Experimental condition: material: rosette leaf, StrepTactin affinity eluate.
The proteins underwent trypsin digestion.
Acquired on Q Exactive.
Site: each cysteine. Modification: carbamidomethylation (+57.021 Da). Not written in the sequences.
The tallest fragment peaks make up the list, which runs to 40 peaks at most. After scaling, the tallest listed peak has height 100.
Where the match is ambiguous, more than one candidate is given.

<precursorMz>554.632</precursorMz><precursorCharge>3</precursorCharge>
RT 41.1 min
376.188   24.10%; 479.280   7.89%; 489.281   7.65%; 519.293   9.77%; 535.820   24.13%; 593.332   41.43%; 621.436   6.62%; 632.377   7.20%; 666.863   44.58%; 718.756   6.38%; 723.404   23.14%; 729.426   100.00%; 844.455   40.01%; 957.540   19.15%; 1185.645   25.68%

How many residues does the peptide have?
The peptide is 14 residues long.

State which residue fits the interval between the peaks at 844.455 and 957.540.
Between the peaks lies a gap of 113.085, matching leucine or isoleucine (L/I), for which the residue mass is 113.084.

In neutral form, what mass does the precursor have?
1660.874 Da, i.e. (m/z − 1.00728) × 3.

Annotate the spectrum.
376.188  internal LFD
479.280  y(8)²⁺
519.293  y(4)
535.820  y(9)²⁺
593.332  y(10)²⁺
632.377  y(5)
666.863  y(11)²⁺
723.404  y(12)²⁺
729.426  y(6)
844.455  y(7)
957.540  y(8)
1185.645  y(10)

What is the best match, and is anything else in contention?
SELFDLLDPLKSER [99%]

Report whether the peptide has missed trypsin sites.
1 found, after K11.

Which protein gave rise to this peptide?
Proton pump-interactor 1 (PPI1, O23144), residues 125 to 138; it is shared, with other genes numbering 4.